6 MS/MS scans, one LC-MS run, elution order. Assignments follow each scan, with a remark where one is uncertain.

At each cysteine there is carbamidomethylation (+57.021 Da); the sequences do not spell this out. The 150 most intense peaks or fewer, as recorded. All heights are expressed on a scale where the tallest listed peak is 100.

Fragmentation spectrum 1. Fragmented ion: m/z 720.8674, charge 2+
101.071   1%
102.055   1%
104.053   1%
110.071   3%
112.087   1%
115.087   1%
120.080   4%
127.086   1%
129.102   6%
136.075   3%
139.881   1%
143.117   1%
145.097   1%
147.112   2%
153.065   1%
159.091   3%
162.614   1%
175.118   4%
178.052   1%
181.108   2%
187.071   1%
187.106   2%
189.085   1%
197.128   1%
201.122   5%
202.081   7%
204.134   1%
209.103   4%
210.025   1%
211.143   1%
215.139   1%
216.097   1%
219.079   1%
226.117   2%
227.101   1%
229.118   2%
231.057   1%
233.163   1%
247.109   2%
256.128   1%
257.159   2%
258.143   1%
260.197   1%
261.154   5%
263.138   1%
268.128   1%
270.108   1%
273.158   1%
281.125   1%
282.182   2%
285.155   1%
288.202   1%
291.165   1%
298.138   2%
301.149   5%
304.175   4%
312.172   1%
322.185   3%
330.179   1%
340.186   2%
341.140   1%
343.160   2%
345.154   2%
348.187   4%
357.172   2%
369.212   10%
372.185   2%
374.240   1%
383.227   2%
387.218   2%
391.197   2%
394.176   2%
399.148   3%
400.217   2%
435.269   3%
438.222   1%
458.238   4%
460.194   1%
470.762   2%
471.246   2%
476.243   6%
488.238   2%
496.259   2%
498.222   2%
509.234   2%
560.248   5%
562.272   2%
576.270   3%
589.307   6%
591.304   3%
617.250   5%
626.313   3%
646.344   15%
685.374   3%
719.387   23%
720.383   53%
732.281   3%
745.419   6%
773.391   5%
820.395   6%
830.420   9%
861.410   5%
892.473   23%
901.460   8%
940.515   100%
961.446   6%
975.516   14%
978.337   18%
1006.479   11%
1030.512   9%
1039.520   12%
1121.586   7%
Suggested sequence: SNVVM(+15.99)FVGLQGSGK isolated at M+2
How sure: very high
Runners-up: none
Fragment ions: 147.112 y1 +K, 204.134 y2 +G, 291.165 y3 +S, 348.187 y4 +G, 476.243 y5 +Q, 646.344 y7 +GL, 745.419 y8 +V, 892.473 y9 +F, 1039.520 y10 +M(+15.99), 202.081 b2 +SN, 301.149 b3 +V, 400.217 b4 +V, 129.102 y1-H2O, 187.106 y2-NH3, 330.179 y4-H2O, 458.238 y5-H2O, 975.516 y10-CH4SO, 273.158 a3, 394.176 internal VM(+15.99)F, 101.071 immonium Q, 104.053 immonium M, 120.080 immonium F

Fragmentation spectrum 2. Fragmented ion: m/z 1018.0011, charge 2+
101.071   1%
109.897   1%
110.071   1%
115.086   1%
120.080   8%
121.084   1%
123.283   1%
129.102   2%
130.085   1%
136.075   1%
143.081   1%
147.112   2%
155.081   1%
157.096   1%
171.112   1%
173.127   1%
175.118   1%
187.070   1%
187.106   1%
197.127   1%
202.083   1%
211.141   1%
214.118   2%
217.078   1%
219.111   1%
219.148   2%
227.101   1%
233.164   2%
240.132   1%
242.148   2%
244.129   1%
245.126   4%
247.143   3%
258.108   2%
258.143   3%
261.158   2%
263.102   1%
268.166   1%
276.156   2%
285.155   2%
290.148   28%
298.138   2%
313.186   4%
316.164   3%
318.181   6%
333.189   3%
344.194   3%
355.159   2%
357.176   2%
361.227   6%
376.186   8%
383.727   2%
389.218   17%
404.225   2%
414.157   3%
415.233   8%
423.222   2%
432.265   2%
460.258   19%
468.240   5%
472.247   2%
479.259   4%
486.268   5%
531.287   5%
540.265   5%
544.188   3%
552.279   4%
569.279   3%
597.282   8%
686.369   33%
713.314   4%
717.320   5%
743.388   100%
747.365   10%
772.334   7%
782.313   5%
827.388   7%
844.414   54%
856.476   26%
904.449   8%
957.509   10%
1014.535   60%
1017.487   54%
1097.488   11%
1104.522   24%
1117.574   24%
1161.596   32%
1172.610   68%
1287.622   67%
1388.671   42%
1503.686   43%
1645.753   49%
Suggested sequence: AAFVAADTN(+0.98)GTGTIGPEALEK isolated at M+1
How sure: high
Runners-up: none
Fragment ions: 147.112 y1 +K, 276.156 y2 +E, 686.369 y6, 743.388 y7 +G, 856.476 y8 +I, 957.509 y9 +T, 1014.535 y10 +G, 1172.610 y12 +GT, 1287.622 y13 +N(+0.98), 1388.671 y14 +T, 1503.686 y15 +D, 143.081 b2 +AA, 290.148 b3 +F, 389.218 b4 +V, 460.258 b5 +A, 531.287 b6 +A, 747.365 b8 +DT, 1645.753 b18, 129.102 y1-H2O, 130.085 y1-NH3, 258.143 y2-H2O, 115.086 a2, 155.081 internal GP, 171.112 internal VA, 187.070 internal AD, 217.078 internal DT, 219.111 internal AF, 219.148 internal FV-CO, 227.101 internal PE, 242.148 internal VAA, 247.143 internal FV, 258.108 internal AAD, 268.166 internal IGP, 298.138 internal PEA, 318.181 internal AFV, 355.159 internal GPEA, 357.176 internal VAAD, 540.265 internal PEALE, 120.080 immonium F, 121.084 immonium F 13C

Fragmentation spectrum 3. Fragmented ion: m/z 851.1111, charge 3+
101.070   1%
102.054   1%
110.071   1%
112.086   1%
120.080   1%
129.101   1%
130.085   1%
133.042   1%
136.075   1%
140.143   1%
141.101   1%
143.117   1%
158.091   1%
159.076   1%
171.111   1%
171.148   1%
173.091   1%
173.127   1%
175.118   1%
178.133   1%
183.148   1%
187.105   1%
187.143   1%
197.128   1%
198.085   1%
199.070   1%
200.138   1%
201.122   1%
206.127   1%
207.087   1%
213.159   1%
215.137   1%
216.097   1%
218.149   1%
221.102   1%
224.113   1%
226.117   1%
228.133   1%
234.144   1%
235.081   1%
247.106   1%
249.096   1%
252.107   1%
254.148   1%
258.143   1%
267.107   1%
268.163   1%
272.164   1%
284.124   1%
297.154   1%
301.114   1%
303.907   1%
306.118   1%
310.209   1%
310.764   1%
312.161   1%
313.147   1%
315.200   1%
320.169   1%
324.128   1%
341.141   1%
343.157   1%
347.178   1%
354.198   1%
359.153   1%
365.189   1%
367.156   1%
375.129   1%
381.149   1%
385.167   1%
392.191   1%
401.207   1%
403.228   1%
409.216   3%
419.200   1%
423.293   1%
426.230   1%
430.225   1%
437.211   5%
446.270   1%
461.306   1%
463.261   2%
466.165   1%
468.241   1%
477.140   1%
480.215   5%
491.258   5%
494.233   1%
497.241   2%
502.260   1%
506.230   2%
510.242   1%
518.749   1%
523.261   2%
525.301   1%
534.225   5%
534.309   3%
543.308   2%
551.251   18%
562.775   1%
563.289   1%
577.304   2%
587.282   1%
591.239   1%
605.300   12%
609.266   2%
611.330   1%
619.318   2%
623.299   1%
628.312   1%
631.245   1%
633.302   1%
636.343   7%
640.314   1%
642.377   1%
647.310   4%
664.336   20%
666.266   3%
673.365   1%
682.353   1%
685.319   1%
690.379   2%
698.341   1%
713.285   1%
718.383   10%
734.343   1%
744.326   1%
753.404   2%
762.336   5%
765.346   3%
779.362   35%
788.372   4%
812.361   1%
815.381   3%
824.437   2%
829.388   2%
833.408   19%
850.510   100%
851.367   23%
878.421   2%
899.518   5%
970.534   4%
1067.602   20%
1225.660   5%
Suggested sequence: VPLDEEEKAAATASAPAGSLVLDAPK isolated at M+1
How sure: high
Runners-up: none
Fragment ions: 315.200 y3 +APK, 430.225 y4 +D, 543.308 y5 +L, 642.377 y6 +V, 899.518 y9 +GSL, 970.534 y10 +A, 1067.602 y11 +P, 534.309 y11 2+, 1225.660 y13 +SA, 197.128 b2 +VP, 310.209 b3 +L, 812.361 b7, 129.101 y1-H2O, 130.085 y1-NH3, 525.301 y5-H2O, 690.379 y15-H2O 2+, 497.241 b9-H2O 2+, 698.341 b14-NH3 2+, 102.054 immonium E

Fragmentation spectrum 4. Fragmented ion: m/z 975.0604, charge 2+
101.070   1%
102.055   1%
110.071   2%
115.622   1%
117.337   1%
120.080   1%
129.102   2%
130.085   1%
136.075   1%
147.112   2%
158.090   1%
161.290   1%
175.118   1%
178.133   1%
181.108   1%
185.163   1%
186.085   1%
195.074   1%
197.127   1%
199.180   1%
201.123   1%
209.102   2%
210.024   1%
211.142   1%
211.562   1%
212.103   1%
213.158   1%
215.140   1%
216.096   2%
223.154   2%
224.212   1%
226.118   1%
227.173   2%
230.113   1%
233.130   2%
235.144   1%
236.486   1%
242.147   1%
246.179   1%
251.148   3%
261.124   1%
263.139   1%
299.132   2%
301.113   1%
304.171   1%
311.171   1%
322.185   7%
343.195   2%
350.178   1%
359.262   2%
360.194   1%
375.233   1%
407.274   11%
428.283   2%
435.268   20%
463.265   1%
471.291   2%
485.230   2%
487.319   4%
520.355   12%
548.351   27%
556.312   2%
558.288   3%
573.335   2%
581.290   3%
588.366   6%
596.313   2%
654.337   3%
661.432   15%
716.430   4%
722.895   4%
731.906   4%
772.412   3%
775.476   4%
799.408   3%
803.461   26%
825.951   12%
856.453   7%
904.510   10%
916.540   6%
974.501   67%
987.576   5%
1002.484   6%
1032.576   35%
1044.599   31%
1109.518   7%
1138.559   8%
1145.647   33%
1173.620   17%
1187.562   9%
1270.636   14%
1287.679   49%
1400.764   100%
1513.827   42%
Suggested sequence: LLAHLLNEGAISQTQLVK isolated at M+1
How sure: very high
Runners-up: none
Fragment ions: 147.112 y1 +K, 246.179 y2 +V, 359.262 y3 +L, 487.319 y4 +Q, 588.366 y5 +T, 716.430 y6 +Q, 803.461 y7 +S, 916.540 y8 +I, 987.576 y9 +A, 1044.599 y10 +G, 1287.679 y12 +NE, 1400.764 y13 +L, 825.951 y15 2+ +HL, 227.173 b2 +LL, 435.268 b4 +AH, 548.351 b5 +L, 661.432 b6 +L, 775.476 b7 +N, 904.510 b8 +E, 1032.576 b10 +GA, 1145.647 b11 +I, 573.335 b11 2+, 129.102 y1-H2O, 130.085 y1-NH3, 199.180 a2, 407.274 a4, 520.355 a5, 181.108 internal AH-CO, 185.163 internal LV-CO, 201.123 internal IS, 209.102 internal AH, 212.103 internal QT-H2O, 213.158 internal LV, 216.096 internal SQ, 223.154 internal HL-CO, 230.113 internal QT, 242.147 internal QL, 251.148 internal HL, 301.113 internal NEG, 322.185 internal LAH, 343.195 internal TQL, 101.070 immonium Q, 102.055 immonium E, 110.071 immonium H

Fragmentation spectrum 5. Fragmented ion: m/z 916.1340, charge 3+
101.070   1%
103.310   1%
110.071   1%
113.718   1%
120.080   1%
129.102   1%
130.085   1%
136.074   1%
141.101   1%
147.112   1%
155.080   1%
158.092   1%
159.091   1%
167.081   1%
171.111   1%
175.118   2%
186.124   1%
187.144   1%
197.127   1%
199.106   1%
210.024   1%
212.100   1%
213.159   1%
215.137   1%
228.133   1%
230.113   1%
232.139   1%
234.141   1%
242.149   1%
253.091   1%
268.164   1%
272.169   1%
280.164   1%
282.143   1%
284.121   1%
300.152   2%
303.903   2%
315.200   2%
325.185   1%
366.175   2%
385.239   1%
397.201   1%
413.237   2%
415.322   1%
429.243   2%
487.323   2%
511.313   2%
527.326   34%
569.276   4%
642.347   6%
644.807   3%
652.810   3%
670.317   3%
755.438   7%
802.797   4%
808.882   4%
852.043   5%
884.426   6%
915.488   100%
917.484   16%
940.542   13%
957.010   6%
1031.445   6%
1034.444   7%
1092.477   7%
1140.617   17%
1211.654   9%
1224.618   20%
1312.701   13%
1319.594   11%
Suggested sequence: TPTLQEYGSNLTQTAAEGKLDPVVGR isolated at M+1
How sure: moderate
Runners-up: TPTLQ(+0.98)EYGSNLTQTAAEGKLDPVVGR [very low]; TPTLQEYGSN(+0.98)LTQTAAEGKLDPVVGR [very low]
The extra dalton could be deamidation or an isotope peak.
Fragment ions (top candidate): 175.118 y1 +R, 232.139 y2 +G, 527.326 y5 +PVV, 642.347 y6 +D, 755.438 y7 +L, 940.542 y9 +GK, 1140.617 y11 +AE, 1211.654 y12 +A, 1312.701 y13 +T, 957.010 y19 2+, 199.106 b2 +TP, 300.152 b3 +T, 413.237 b4 +L, 158.092 y1-NH3, 282.143 b3-H2O, 171.111 a2, 385.239 a4, 186.124 internal GK, 187.144 internal TL-CO, 197.127 internal PV, 212.100 internal TQ-H2O, 215.137 internal TL, 228.133 internal NL, 230.113 internal TQ, 242.149 internal LQ, 101.070 immonium Q, 136.074 immonium Y

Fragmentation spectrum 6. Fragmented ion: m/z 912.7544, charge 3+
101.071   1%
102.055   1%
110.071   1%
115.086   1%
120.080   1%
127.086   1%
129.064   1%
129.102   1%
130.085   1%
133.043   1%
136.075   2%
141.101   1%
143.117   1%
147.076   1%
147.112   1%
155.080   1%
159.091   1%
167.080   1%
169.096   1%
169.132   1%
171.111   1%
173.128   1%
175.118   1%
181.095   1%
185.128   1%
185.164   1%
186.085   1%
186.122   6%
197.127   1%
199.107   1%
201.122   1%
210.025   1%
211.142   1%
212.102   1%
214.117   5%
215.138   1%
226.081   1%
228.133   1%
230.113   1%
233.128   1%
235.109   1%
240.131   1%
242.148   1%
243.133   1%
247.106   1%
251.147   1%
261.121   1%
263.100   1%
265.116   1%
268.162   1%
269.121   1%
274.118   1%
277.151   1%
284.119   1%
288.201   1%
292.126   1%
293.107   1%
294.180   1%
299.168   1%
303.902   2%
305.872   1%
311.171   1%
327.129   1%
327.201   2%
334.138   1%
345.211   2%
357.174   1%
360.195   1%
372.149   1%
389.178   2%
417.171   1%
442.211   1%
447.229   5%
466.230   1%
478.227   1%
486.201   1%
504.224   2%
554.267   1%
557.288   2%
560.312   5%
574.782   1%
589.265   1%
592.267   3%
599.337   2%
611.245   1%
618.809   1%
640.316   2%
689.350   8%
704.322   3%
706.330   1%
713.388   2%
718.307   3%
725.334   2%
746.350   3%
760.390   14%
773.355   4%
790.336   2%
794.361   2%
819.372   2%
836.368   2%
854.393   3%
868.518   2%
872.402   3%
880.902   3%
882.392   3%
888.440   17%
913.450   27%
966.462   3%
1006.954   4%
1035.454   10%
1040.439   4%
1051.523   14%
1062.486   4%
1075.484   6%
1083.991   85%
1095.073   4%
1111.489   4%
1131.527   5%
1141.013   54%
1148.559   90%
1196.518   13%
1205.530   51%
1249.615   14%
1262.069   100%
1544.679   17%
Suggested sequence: NVLENPGWYTQYTPYQAEISQGR + a sodium ion in place of a proton (+21.982 Da) (site open)
How sure: high
Runners-up: none
Fragment ions: 175.118 y1 +R, 360.195 y3 +QG, 447.229 y4 +S, 560.312 y5 +I, 689.350 y6 +E, 760.390 y7 +A, 888.440 y8 +Q, 1051.523 y9 +Y, 1148.559 y10 +P, 574.782 y10 2+, 1249.615 y11 +T, 1205.530 y20 2+, 1262.069 y21 2+ +L, 214.117 b2 +NV, 327.201 b3 +L, 478.227 b4 +E(+21.98), 592.267 b5 +N, 746.350 b7 +PG, 1196.518 b10 +WYT, 1131.527 y10-NH3, 186.122 a2, 127.086 internal PG-CO, 155.080 internal PG, 171.111 internal TP-CO, 173.128 internal IS-CO, 181.095 internal TP-H2O, 186.085 internal QG, 199.107 internal TP, 201.122 internal IS, 212.102 internal NP, 215.138 internal EI-CO, 230.113 internal TQ, 233.128 internal PY-CO, 243.133 internal EI, 247.106 internal LE(+21.98)-H2O, 261.121 internal PY, 265.116 internal LE(+21.98), 269.121 internal NPG, 292.126 internal QY, 389.178 internal PYQ, 504.224 internal PGWY, 101.071 immonium Q, 102.055 immonium E, 136.075 immonium Y, 159.091 immonium W

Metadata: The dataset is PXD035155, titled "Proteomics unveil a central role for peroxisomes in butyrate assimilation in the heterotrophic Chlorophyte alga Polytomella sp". The sample was taken from Polytomella sp. SAG 198.80. Total cell proteins stacked in 12% SDS-PAGE, in-gel trypsin digestion; nanoLC-MS/MS on Ultimate 3000 RSLCnano with C18 column (80 min gradient) and Q Exactive HF; label-free MS1 quantification. The sample: strain: SAG 198.80; material: cells; medium: HAP medium with acetate (1 gC/L); time: exponential growth phase. Protein cleavage by trypsin. Instrument | Q Exactive HF.